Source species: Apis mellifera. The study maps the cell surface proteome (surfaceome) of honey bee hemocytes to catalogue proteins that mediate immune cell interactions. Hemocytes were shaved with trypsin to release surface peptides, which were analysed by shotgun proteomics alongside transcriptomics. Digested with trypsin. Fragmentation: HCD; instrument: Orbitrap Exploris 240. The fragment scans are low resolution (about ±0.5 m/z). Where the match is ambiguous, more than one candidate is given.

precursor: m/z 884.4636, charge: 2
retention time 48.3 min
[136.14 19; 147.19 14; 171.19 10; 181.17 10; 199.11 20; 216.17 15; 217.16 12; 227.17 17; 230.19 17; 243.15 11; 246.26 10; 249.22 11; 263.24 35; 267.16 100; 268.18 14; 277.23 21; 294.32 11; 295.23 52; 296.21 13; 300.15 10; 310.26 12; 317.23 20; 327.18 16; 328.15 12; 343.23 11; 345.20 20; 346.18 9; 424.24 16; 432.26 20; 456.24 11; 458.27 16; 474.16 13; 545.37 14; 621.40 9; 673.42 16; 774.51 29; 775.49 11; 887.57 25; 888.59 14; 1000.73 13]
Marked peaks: [(147.19, "y1"), (246.26, "y2"), (267.16, "a2"), (277.23, "b2-H2O"), (295.23, "b2"), (317.23, "y3"), (424.24, "b3"), (432.26, "y4"), (545.37, "y5"), (621.40, "b5-H2O"), (673.42, "y6"), (774.51, "y7"), (775.49, "y7 isotope"), (887.57, "y8"), (888.59, "y8 isotope"), (1000.73, "y9")]
Rank 1: FFESQEILTQLDAVK (0.99)
Modified residues: none
Calculated mass: 1766.9091 Da
Explained intensity: 53%
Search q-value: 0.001
Protein match: SWI/SNF complex subunit SMARCC2 (LOC409501, A0A7M7M5L0)
Position in protein: 16-30
Species: Apis mellifera
Precursor neutral mass: 1766.913 Da